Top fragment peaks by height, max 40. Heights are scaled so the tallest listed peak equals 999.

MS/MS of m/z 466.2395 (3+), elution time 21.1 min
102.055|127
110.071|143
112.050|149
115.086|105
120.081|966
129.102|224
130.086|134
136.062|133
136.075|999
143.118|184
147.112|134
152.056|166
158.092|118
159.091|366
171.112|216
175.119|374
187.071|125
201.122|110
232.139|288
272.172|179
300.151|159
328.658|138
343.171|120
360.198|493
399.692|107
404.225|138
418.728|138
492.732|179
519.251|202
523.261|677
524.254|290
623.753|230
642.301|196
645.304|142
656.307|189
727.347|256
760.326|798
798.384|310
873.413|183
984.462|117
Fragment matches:
y1: 175.12
y2: 232.14
y4: 404.23
y5: 519.25
y6: 656.31
y6^2: 328.66
y7: 727.35
y8: 798.38
y8^2: 399.69
y9: 984.46
y9^2: 492.73
b2: 171.11
b3: 300.15
y1-NH3: 158.09
a2: 143.12
imm. E: 102.06
imm. H: 110.07
imm. W: 159.09
Assignment: IGELWAAHDATGR
Confidence: 0.99
PTMs: none
Molecular formula: C61H93N19O19
Monoisotopic mass: 1395.6895 Da
Bonds covered: 10 of 12
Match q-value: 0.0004
Observed mass: 1395.697 Da
Further peaks fit a co-eluting peptide: MRELDDLYQGR, charge 3, m/z 465.89; its peaks: y3 360.20, y4 523.26, b5 645.30, b6 760.33, b7 873.41

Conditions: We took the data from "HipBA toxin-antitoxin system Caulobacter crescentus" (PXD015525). This one is from Caulobacter vibrioides NA1000. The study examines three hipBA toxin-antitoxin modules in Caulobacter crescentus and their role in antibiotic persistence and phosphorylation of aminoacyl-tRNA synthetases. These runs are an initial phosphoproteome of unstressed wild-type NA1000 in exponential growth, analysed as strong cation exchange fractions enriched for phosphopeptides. Conditions of this sample: strain: NA1000; material: cells; genotype: wild type; time: exponential phase; medium: PYE; extract: SCX fraction, IMAC phosphopeptide enrichment. Proteolysis was carried out with trypsin. Spectra were recorded on Q Exactive using HCD fragmentation.